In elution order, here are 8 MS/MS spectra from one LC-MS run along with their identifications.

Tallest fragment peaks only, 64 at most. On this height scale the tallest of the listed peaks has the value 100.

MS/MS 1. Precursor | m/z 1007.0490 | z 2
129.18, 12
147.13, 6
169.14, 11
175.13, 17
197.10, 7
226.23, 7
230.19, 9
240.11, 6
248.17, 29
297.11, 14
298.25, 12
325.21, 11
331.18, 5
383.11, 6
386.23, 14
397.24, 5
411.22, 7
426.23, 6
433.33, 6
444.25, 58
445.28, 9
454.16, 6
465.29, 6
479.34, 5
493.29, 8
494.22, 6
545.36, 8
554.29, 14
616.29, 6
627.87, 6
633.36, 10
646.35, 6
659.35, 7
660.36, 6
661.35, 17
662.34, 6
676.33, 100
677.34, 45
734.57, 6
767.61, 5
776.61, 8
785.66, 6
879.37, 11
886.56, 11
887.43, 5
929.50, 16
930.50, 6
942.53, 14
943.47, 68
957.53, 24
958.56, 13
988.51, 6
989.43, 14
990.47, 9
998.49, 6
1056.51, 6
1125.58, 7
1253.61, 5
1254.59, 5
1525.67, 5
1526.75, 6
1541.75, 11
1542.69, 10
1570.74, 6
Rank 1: APRPAPAPQAPAQNTTPVTK
Confidence: very strong
Theoretical neutral mass: 2012.0803 Da | Organism: Escherichia coli | Order not fixed by the main ion series: A1-P2, P4-A5, P6-A7, P8-Q9, P11-A12, P17-V18
Explained peaks:
129.18, 12 = y1-H2O
147.13, 6 = y1
169.14, 11 = b2
175.13, 17 = ?
197.10, 7 = ?
226.23, 7 = ?
230.19, 9 = y2-H2O
240.11, 6 = ?
248.17, 29 = y2
297.11, 14 = a3
298.25, 12 = ?
325.21, 11 = b3
331.18, 5 = ?
383.11, 6 = ?
386.23, 14 = ?
397.24, 5 = ?
411.22, 7 = ?
426.23, 6 = y4-H2O
433.33, 6 = ?
444.25, 58 = y4
445.28, 9 = y4 isotope
454.16, 6 = ?
465.29, 6 = a5
479.34, 5 = b10²⁺
493.29, 8 = b5
494.22, 6 = ?
545.36, 8 = y5
554.29, 14 = ?
616.29, 6 = ?
627.87, 6 = ?
633.36, 10 = a7
646.35, 6 = y6
659.35, 7 = ?
660.36, 6 = ?
661.35, 17 = b7
662.34, 6 = b7 isotope
676.33, 100 = ?
677.34, 45 = ?
734.57, 6 = ?
767.61, 5 = ?
776.61, 8 = ?
785.66, 6 = ?
879.37, 11 = ?
886.56, 11 = b9
887.43, 5 = b9 isotope
929.50, 16 = a10
930.50, 6 = ?
942.53, 14 = y9-NH3
943.47, 68 = ?
957.53, 24 = b10
958.56, 13 = b10 isotope
988.51, 6 = ?
989.43, 14 = ?
990.47, 9 = ?
998.49, 6 = ?
1056.51, 6 = y10
1125.58, 7 = b12
1253.61, 5 = b13
1254.59, 5 = ?
1525.67, 5 = ?
1526.75, 6 = ?
1541.75, 11 = a16
1542.69, 10 = ?
1570.74, 6 = ?

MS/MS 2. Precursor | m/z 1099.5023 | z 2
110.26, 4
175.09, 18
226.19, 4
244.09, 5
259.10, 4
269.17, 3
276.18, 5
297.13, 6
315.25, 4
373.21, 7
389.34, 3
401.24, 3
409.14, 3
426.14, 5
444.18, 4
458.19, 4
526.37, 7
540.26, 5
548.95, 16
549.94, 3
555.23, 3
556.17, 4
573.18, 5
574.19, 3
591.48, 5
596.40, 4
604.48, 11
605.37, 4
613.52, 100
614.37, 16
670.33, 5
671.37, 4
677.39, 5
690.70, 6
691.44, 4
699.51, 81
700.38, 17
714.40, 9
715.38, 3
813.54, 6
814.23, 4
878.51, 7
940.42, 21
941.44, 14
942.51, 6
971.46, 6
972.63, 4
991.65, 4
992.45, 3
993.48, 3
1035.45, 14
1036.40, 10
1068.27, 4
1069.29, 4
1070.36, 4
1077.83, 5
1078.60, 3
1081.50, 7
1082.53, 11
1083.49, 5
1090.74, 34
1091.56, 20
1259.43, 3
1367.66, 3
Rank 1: EANEEIDGDERPETSHLTR
Confidence: very strong
Theoretical neutral mass: 2196.9883 Da | Order not fixed by the main ion series: A2-N3, I6-D7, G8-E10, P12-E13, T14-S15
Explained peaks:
110.26, 4 = immonium H
175.09, 18 = y1
226.19, 4 = ?
244.09, 5 = ?
259.10, 4 = y2-NH3
269.17, 3 = ?
276.18, 5 = y2
297.13, 6 = b3-H2O
315.25, 4 = b3
373.21, 7 = ?
389.34, 3 = y3
401.24, 3 = ?
409.14, 3 = ?
426.14, 5 = b4-H2O
444.18, 4 = b4
458.19, 4 = ?
526.37, 7 = y4
540.26, 5 = ?
548.95, 16 = y9²⁺
549.94, 3 = ?
555.23, 3 = b5-H2O
556.17, 4 = b5-NH3
573.18, 5 = b5
574.19, 3 = ?
591.48, 5 = ?
596.40, 4 = y5-NH3
604.48, 11 = y10-H2O²⁺
605.37, 4 = ?
613.52, 100 = y5 or y10²⁺
614.37, 16 = ?
670.33, 5 = ?
671.37, 4 = ?
677.39, 5 = ?
690.70, 6 = ?
691.44, 4 = ?
699.51, 81 = y12²⁺
700.38, 17 = ?
714.40, 9 = y6
715.38, 3 = y6 isotope
813.54, 6 = y14²⁺
814.23, 4 = ?
878.51, 7 = ?
940.42, 21 = y8
941.44, 14 = y8 isotope
942.51, 6 = ?
971.46, 6 = ?
972.63, 4 = ?
991.65, 4 = ?
992.45, 3 = ?
993.48, 3 = ?
1035.45, 14 = y18²⁺
1036.40, 10 = ?
1068.27, 4 = ?
1069.29, 4 = ?
1070.36, 4 = ?
1077.83, 5 = ?
1078.60, 3 = ?
1081.50, 7 = ?
1082.53, 11 = ?
1083.49, 5 = ?
1090.74, 34 = precursor-H2O²⁺
1091.56, 20 = ?
1259.43, 3 = ?
1367.66, 3 = ?

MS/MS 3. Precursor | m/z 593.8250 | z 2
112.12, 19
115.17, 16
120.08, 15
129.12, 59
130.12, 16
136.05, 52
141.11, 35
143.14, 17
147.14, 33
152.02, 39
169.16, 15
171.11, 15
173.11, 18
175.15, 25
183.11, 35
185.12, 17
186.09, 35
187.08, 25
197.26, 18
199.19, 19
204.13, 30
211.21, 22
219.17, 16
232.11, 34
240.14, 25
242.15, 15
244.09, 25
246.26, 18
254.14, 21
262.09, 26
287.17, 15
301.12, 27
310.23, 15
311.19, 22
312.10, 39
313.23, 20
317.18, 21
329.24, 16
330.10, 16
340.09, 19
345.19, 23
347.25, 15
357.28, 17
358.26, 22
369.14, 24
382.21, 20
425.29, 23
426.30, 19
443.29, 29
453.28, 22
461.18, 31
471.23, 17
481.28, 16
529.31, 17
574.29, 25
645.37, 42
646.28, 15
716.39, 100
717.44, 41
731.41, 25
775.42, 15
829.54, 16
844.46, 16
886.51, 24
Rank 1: GGADGIAAINTVK
Confidence: very strong
Theoretical neutral mass: 1185.6354 Da | Organism: Escherichia coli | Order not fixed by the main ion series: none
Explained peaks:
112.12, 19 = ?
115.17, 16 = b2
120.08, 15 = ?
129.12, 59 = y1-H2O
130.12, 16 = ?
136.05, 52 = ?
141.11, 35 = ?
143.14, 17 = ?
147.14, 33 = y1
152.02, 39 = ?
169.16, 15 = ?
171.11, 15 = ?
173.11, 18 = ?
175.15, 25 = ?
183.11, 35 = ?
185.12, 17 = ?
186.09, 35 = b3
187.08, 25 = ?
197.26, 18 = ?
199.19, 19 = ?
204.13, 30 = ?
211.21, 22 = ?
219.17, 16 = ?
232.11, 34 = ?
240.14, 25 = ?
242.15, 15 = ?
244.09, 25 = ?
246.26, 18 = y2
254.14, 21 = ?
262.09, 26 = ?
287.17, 15 = ?
301.12, 27 = b4
310.23, 15 = ?
311.19, 22 = ?
312.10, 39 = ?
313.23, 20 = ?
317.18, 21 = ?
329.24, 16 = y3-H2O
330.10, 16 = a5
340.09, 19 = b5-H2O
345.19, 23 = ?
347.25, 15 = y3
357.28, 17 = ?
358.26, 22 = b5
369.14, 24 = ?
382.21, 20 = ?
425.29, 23 = ?
426.30, 19 = ?
443.29, 29 = ?
453.28, 22 = b6-H2O
461.18, 31 = y4
471.23, 17 = b6
481.28, 16 = ?
529.31, 17 = ?
574.29, 25 = y5
645.37, 42 = y6
646.28, 15 = y6 isotope
716.39, 100 = y7
717.44, 41 = y7 isotope
731.41, 25 = ?
775.42, 15 = ?
829.54, 16 = y8
844.46, 16 = ?
886.51, 24 = y9

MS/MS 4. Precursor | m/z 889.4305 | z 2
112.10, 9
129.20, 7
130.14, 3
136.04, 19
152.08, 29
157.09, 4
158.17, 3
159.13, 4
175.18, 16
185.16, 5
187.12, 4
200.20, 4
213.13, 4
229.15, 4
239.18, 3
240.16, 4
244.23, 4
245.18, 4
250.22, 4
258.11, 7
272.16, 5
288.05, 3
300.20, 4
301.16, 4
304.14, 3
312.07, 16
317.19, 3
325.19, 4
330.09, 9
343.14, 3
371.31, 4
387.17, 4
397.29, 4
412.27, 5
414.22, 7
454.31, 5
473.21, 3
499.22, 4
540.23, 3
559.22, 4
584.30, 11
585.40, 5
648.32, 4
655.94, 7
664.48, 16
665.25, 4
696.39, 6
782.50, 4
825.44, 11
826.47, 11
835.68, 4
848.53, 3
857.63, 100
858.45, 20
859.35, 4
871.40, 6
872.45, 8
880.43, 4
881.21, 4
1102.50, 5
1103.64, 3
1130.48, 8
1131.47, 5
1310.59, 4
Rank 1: SAVEPFIRDDM(ox)SPAAR
Confidence: strong
Theoretical neutral mass: 1776.8465 Da | Organism: Escherichia coli | Order not fixed by the main ion series: S1-A2, P5-D10, M11-S12
Explained peaks:
112.10, 9 = ?
129.20, 7 = ?
130.14, 3 = ?
136.04, 19 = ?
152.08, 29 = ?
157.09, 4 = y1-H2O
158.17, 3 = ?
159.13, 4 = b2
175.18, 16 = y1
185.16, 5 = ?
187.12, 4 = ?
200.20, 4 = ?
213.13, 4 = ?
229.15, 4 = y2-NH3
239.18, 3 = ?
240.16, 4 = b3-H2O
244.23, 4 = ?
245.18, 4 = ?
250.22, 4 = ?
258.11, 7 = b3
272.16, 5 = ?
288.05, 3 = ?
300.20, 4 = y3-NH3
301.16, 4 = ?
304.14, 3 = ?
312.07, 16 = ?
317.19, 3 = y3
325.19, 4 = ?
330.09, 9 = ?
343.14, 3 = ?
371.31, 4 = ?
387.17, 4 = b4
397.29, 4 = y4-NH3
412.27, 5 = ?
414.22, 7 = y4
454.31, 5 = ?
473.21, 3 = ?
499.22, 4 = ?
540.23, 3 = ?
559.22, 4 = ?
584.30, 11 = ?
585.40, 5 = ?
648.32, 4 = y6
655.94, 7 = ?
664.48, 16 = ?
665.25, 4 = ?
696.39, 6 = y12²⁺
782.50, 4 = ?
825.44, 11 = ?
826.47, 11 = ?
835.68, 4 = ?
848.53, 3 = ?
857.63, 100 = ?
858.45, 20 = ?
859.35, 4 = ?
871.40, 6 = ?
872.45, 8 = a8
880.43, 4 = precursor-H2O²⁺
881.21, 4 = ?
1102.50, 5 = a10
1103.64, 3 = ?
1130.48, 8 = b10
1131.47, 5 = b10 isotope
1310.59, 4 = ?

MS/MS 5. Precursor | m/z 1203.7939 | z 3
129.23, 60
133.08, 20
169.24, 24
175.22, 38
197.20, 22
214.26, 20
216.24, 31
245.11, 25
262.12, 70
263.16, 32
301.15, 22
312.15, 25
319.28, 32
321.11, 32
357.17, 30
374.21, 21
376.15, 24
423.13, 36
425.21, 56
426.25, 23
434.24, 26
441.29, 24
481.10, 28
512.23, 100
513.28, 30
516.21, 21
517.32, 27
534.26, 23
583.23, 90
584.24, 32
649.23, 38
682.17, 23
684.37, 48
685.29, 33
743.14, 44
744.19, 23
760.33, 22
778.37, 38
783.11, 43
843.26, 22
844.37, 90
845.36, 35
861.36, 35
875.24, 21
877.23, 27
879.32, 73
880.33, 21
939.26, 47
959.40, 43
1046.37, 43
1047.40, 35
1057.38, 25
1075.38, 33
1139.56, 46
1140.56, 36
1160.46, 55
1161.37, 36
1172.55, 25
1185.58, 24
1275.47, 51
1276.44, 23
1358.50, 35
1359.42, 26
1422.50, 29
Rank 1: SKC(cam)SADETPVC(cam)C(cam)C(cam)M(ox)DVGTIM(ox)DNSDC(cam)TASYSR
Confidence: very strong
Theoretical neutral mass: 3608.3598 Da | Organism: Escherichia coli | Order not fixed by the main ion series: S1-K2, S4-A5, E7-T8, P9-V10, C11-I19
Explained peaks:
129.23, 60 = ?
133.08, 20 = ?
169.24, 24 = ?
175.22, 38 = y1
197.20, 22 = ?
214.26, 20 = ?
216.24, 31 = b2
245.11, 25 = y2-NH3
262.12, 70 = y2
263.16, 32 = ?
301.15, 22 = ?
312.15, 25 = ?
319.28, 32 = ?
321.11, 32 = ?
357.17, 30 = ?
374.21, 21 = ?
376.15, 24 = b3
423.13, 36 = ?
425.21, 56 = y3
426.25, 23 = ?
434.24, 26 = ?
441.29, 24 = ?
481.10, 28 = ?
512.23, 100 = y4
513.28, 30 = y4 isotope
516.21, 21 = b5-H2O
517.32, 27 = ?
534.26, 23 = b5
583.23, 90 = y5
584.24, 32 = y5 isotope
649.23, 38 = b6
682.17, 23 = ?
684.37, 48 = y6
685.29, 33 = ?
743.14, 44 = ?
744.19, 23 = ?
760.33, 22 = b7-H2O
778.37, 38 = b7 or b13²⁺
783.11, 43 = ?
843.26, 22 = ?
844.37, 90 = y7
845.36, 35 = y7 isotope
861.36, 35 = b8-H2O
875.24, 21 = ?
877.23, 27 = ?
879.32, 73 = b8
880.33, 21 = b8 isotope
939.26, 47 = ?
959.40, 43 = y8
1046.37, 43 = y9
1047.40, 35 = y9 isotope
1057.38, 25 = b10-H2O
1075.38, 33 = b10
1139.56, 46 = ?
1140.56, 36 = ?
1160.46, 55 = y10
1161.37, 36 = y10 isotope
1172.55, 25 = ?
1185.58, 24 = ?
1275.47, 51 = y11
1276.44, 23 = y11 isotope
1358.50, 35 = ?
1359.42, 26 = ?
1422.50, 29 = y12

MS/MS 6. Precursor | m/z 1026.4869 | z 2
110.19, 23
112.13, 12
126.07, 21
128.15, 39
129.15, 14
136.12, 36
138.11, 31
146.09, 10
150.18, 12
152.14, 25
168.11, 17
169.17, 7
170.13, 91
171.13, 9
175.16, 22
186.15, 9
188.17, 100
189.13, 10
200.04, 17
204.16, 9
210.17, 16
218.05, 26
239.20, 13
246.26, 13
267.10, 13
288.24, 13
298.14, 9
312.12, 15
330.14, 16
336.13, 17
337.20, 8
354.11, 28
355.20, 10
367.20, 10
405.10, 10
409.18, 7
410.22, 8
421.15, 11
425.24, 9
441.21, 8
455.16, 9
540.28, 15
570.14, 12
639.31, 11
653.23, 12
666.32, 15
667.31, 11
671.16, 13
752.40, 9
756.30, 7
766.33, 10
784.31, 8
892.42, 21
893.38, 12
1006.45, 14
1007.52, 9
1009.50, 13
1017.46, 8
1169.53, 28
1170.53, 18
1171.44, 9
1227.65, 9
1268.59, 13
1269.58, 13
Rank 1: SEHTDTLVYNPEGALSYR
Confidence: very strong
Theoretical neutral mass: 2050.9596 Da | Organism: Escherichia coli | Order not fixed by the main ion series: S1-H3, P11-E12, G13-L15, S16-Y17
Explained peaks:
110.19, 23 = immonium H
112.13, 12 = ?
126.07, 21 = ?
128.15, 39 = ?
129.15, 14 = ?
136.12, 36 = immonium Y
138.11, 31 = ?
146.09, 10 = ?
150.18, 12 = ?
152.14, 25 = ?
168.11, 17 = ?
169.17, 7 = ?
170.13, 91 = ?
171.13, 9 = ?
175.16, 22 = y1
186.15, 9 = ?
188.17, 100 = ?
189.13, 10 = ?
200.04, 17 = ?
204.16, 9 = ?
210.17, 16 = ?
218.05, 26 = ?
239.20, 13 = ?
246.26, 13 = ?
267.10, 13 = ?
288.24, 13 = ?
298.14, 9 = ?
312.12, 15 = ?
330.14, 16 = ?
336.13, 17 = b3-H2O
337.20, 8 = ?
354.11, 28 = b3
355.20, 10 = ?
367.20, 10 = ?
405.10, 10 = ?
409.18, 7 = ?
410.22, 8 = ?
421.15, 11 = ?
425.24, 9 = y3
441.21, 8 = ?
455.16, 9 = b4
540.28, 15 = ?
570.14, 12 = b5
639.31, 11 = ?
653.23, 12 = b6-H2O
666.32, 15 = y6
667.31, 11 = ?
671.16, 13 = b6
752.40, 9 = ?
756.30, 7 = a7
766.33, 10 = b7-H2O
784.31, 8 = b7
892.42, 21 = y8
893.38, 12 = y8 isotope
1006.45, 14 = y9
1007.52, 9 = y9 isotope
1009.50, 13 = ?
1017.46, 8 = precursor-H2O²⁺
1169.53, 28 = y10
1170.53, 18 = y10 isotope
1171.44, 9 = ?
1227.65, 9 = ?
1268.59, 13 = y11
1269.58, 13 = y11 isotope

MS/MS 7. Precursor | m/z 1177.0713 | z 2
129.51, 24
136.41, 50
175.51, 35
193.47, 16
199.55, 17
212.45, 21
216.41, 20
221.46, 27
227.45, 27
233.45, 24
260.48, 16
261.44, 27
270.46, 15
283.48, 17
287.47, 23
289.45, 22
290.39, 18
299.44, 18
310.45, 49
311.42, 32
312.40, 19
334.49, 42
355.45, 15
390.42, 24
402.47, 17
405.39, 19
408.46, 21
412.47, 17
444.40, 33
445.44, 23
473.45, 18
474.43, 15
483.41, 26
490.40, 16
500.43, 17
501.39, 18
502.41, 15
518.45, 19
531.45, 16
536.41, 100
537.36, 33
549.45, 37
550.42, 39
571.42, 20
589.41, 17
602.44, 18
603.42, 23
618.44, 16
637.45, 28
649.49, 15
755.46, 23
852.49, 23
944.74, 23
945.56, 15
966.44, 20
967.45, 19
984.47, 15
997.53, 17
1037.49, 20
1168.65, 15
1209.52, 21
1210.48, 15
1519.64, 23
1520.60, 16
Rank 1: GYIANTLTPNVGDANSQTPEYK
Confidence: very strong
Theoretical neutral mass: 2352.1234 Da | Organism: Escherichia coli | Order not fixed by the main ion series: G1-Y2, N5-T8, P9-V11, G12-D13, S16-Q17, P19-E20, Y21-K22
Explained peaks:
129.51, 24 = ?
136.41, 50 = immonium Y
175.51, 35 = ?
193.47, 16 = ?
199.55, 17 = ?
212.45, 21 = ?
216.41, 20 = ?
221.46, 27 = b2
227.45, 27 = ?
233.45, 24 = ?
260.48, 16 = ?
261.44, 27 = ?
270.46, 15 = ?
283.48, 17 = ?
287.47, 23 = ?
289.45, 22 = ?
290.39, 18 = ?
299.44, 18 = ?
310.45, 49 = y2
311.42, 32 = ?
312.40, 19 = ?
334.49, 42 = b3
355.45, 15 = ?
390.42, 24 = ?
402.47, 17 = ?
405.39, 19 = b4
408.46, 21 = ?
412.47, 17 = ?
444.40, 33 = ?
445.44, 23 = ?
473.45, 18 = ?
474.43, 15 = ?
483.41, 26 = ?
490.40, 16 = ?
500.43, 17 = ?
501.39, 18 = b5-H2O
502.41, 15 = ?
518.45, 19 = y4-H2O
531.45, 16 = ?
536.41, 100 = y4
537.36, 33 = y4 isotope
549.45, 37 = ?
550.42, 39 = ?
571.42, 20 = ?
589.41, 17 = ?
602.44, 18 = b6-H2O
603.42, 23 = b6-NH3
618.44, 16 = ?
637.45, 28 = y5
649.49, 15 = ?
755.46, 23 = ?
852.49, 23 = y7
944.74, 23 = ?
945.56, 15 = ?
966.44, 20 = y8
967.45, 19 = ?
984.47, 15 = ?
997.53, 17 = ?
1037.49, 20 = y9
1168.65, 15 = ?
1209.52, 21 = y11
1210.48, 15 = y11 isotope
1519.64, 23 = y14
1520.60, 16 = y14 isotope

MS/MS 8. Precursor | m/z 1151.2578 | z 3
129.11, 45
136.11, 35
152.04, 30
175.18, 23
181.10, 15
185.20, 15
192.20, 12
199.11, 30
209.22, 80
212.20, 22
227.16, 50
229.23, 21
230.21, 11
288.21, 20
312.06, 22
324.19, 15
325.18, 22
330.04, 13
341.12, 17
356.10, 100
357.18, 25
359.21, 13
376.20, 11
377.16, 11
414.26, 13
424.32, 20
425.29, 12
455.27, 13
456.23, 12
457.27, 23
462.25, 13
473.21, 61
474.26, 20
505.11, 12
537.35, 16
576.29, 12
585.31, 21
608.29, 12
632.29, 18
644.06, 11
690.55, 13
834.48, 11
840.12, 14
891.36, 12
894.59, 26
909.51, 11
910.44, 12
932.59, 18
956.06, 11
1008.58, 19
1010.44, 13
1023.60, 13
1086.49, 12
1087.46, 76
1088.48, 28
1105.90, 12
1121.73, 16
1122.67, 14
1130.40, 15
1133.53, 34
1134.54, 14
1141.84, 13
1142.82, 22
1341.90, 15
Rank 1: AHFTKPNIVIKPNANSRPTGDTTGYLANPEEV
Confidence: strong
Theoretical neutral mass: 3450.7532 Da | Organism: Escherichia coli | Order not fixed by the main ion series: A1-H2, P6-I8, I10-D21, T22-N28, E30-V32
Explained peaks:
129.11, 45 = ?
136.11, 35 = immonium Y
152.04, 30 = ?
175.18, 23 = ?
181.10, 15 = a2
185.20, 15 = ?
192.20, 12 = ?
199.11, 30 = ?
209.22, 80 = b2
212.20, 22 = ?
227.16, 50 = ?
229.23, 21 = b4²⁺
230.21, 11 = ?
288.21, 20 = ?
312.06, 22 = ?
324.19, 15 = ?
325.18, 22 = ?
330.04, 13 = ?
341.12, 17 = ?
356.10, 100 = b3
357.18, 25 = b3 isotope
359.21, 13 = ?
376.20, 11 = y3
377.16, 11 = ?
414.26, 13 = ?
424.32, 20 = ?
425.29, 12 = ?
455.27, 13 = y4-H2O or b8²⁺
456.23, 12 = ?
457.27, 23 = b4
462.25, 13 = ?
473.21, 61 = y4
474.26, 20 = y4 isotope
505.11, 12 = ?
537.35, 16 = ?
576.29, 12 = ?
585.31, 21 = b5
608.29, 12 = ?
632.29, 18 = ?
644.06, 11 = ?
690.55, 13 = ?
834.48, 11 = ?
840.12, 14 = ?
891.36, 12 = ?
894.59, 26 = ?
909.51, 11 = b8
910.44, 12 = ?
932.59, 18 = ?
956.06, 11 = ?
1008.58, 19 = b9
1010.44, 13 = ?
1023.60, 13 = ?
1086.49, 12 = ?
1087.46, 76 = ?
1088.48, 28 = ?
1105.90, 12 = ?
1121.73, 16 = ?
1122.67, 14 = ?
1130.40, 15 = b21²⁺
1133.53, 34 = ?
1134.54, 14 = ?
1141.84, 13 = ?
1142.82, 22 = ?
1341.90, 15 = ?

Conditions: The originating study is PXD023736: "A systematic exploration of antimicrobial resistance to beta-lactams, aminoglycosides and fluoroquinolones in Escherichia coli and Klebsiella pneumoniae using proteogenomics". Organism: Escherichia coli. Experimental condition: material: cell pellet; medium: Mueller-Hinton II broth; time: overnight culture. Proteins were cut into peptides with trypsin. Data were collected with HCD fragmentation on Orbitrap Fusion Lumos. Expect fragment mass errors of up to 0.5 m/z.